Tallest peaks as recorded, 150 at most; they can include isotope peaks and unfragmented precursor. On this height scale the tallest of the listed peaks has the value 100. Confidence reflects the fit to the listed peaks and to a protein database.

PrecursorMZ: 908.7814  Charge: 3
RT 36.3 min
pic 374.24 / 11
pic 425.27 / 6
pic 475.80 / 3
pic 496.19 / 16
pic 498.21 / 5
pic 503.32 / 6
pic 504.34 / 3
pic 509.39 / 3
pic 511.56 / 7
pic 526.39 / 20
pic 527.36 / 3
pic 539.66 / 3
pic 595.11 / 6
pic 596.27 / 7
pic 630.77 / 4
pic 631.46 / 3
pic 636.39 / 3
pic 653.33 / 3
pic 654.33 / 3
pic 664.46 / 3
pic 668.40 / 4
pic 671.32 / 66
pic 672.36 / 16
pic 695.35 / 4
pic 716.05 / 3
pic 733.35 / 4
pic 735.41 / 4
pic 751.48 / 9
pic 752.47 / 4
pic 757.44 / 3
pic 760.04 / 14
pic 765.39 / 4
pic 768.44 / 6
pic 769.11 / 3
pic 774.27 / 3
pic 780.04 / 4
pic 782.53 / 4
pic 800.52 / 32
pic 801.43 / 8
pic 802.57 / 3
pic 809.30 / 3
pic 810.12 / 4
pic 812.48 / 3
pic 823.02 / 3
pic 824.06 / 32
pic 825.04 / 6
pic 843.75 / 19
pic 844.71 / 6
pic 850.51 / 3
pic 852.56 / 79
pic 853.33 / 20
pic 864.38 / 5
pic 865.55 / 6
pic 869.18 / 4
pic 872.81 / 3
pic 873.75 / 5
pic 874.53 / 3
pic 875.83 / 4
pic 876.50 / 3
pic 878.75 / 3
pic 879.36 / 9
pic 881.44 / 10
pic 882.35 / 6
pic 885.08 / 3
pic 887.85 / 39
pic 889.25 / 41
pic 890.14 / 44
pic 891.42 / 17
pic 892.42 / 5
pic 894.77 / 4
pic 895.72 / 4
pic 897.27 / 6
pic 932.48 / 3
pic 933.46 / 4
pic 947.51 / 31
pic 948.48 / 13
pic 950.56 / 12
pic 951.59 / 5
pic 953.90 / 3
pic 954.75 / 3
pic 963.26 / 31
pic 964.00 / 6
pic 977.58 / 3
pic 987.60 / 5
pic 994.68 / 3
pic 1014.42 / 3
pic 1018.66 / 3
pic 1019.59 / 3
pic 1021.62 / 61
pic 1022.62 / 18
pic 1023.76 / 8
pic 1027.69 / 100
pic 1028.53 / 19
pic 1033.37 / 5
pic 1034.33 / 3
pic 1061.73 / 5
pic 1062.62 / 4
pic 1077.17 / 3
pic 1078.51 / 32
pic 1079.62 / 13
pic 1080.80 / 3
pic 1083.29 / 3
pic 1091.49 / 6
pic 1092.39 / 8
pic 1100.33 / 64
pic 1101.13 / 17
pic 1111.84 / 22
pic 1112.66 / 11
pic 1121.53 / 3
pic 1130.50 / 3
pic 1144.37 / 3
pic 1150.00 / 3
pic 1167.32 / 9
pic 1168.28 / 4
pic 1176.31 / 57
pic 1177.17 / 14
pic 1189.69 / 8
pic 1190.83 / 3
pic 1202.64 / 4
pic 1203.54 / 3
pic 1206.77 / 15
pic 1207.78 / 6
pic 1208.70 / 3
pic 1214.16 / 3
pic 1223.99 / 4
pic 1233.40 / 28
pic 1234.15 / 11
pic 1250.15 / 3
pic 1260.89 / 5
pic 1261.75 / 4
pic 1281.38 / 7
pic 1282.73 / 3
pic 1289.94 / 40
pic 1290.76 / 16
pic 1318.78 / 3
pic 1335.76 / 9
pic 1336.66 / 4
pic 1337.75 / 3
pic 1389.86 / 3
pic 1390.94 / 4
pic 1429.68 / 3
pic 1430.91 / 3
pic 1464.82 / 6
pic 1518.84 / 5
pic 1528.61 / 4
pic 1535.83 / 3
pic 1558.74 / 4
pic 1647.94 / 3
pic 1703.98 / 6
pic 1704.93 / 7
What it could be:
  KVAQVPQQAAPAAEEQMM(+15.99)EPAENLK	very strong, 98%
Modifications: oxidation on M18
Theoretical neutral mass: 2723.3259 Da
Bonds covered: 15 of 24
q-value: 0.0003
Observed mass: 2723.322 Da
Order not fixed by the main ion series: K1-V5, P6-Q7, Q8-A9, P11-A12, A13-E14, P20-A21
Peak annotations:
374.24  y3+
503.32  y4+
509.39  b5-NH3+
526.39  b5+
527.36  b5+ isotope
671.32  y6+
672.36  y6+ isotope
751.48  b7+
752.47  b7+ isotope
760.04  b15++
768.44  y13++
800.52  y7+
801.43  y7+ isotope
824.06  b16++
852.56  y15++
887.85  y16++
889.25  b17++
947.51  y8+
948.48  y8+ isotope
950.56  b9+
951.59  b9+ isotope
963.26  b18++
1021.62  b10+
1022.62  b10+ isotope
1027.69  b19++
1078.51  y9+
1079.62  y9+ isotope
1100.33  y20++
1111.84  b21++
1167.32  b22-H2O++
1176.31  b22++
1189.69  b12+
1190.83  b12+ isotope
1206.77  y10+
1207.78  y10+ isotope
1233.40  b23++
1289.94  b24++
1335.76  y11+
1336.66  y11+ isotope
1389.86  b14+
1518.84  b15+

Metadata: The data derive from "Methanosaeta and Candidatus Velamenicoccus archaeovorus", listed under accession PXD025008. The sample: run type: fraction series; organism: Methanosaeta and Candidatus Velamenicoccus archaeovorus (enrichment culture); material: cells; medium: methanogenic medium with limonene as carbon source; fraction: gel slice 10. Proteolytic enzyme: trypsin. The mass spectrometer used was LTQ Orbitrap Velos, with CID as the fragmentation method. Expect fragment mass errors of up to 0.5 m/z.